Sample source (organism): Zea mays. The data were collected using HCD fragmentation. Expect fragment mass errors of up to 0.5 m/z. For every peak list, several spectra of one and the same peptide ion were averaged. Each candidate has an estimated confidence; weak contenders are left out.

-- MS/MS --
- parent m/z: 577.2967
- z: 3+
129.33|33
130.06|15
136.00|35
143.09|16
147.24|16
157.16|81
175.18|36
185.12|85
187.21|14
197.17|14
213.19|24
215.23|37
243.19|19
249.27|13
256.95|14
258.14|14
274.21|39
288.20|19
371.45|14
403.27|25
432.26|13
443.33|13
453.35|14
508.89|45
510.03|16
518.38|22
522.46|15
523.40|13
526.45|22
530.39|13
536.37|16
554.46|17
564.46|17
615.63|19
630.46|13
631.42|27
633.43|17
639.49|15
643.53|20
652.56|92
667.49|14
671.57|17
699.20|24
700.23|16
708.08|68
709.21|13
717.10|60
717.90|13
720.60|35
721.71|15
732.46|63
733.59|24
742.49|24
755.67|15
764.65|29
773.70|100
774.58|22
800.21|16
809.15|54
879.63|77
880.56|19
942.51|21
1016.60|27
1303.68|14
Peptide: LAIETGEHFTLDEVR
P(correct): 99%
Modified residues: none | Theoretical neutral mass: 1728.8683 Da
Fragment annotation:
a2 or y1-H2O 157.16
y1 175.18
b2 185.12
y2 274.21
y3 403.27
y8 2+ 508.89
y4 518.38
y9-H2O 2+ 564.46
y5 631.42
y11-H2O 2+ 643.53
y11 2+ 652.56
y12-H2O 2+ 708.08
y12 2+ 717.10
y6 732.46
y6 isotope 733.59
y13 2+ 773.70
y14 2+ 809.15
y7 879.63
y7 isotope 880.56
y8 1016.60
y11 1303.68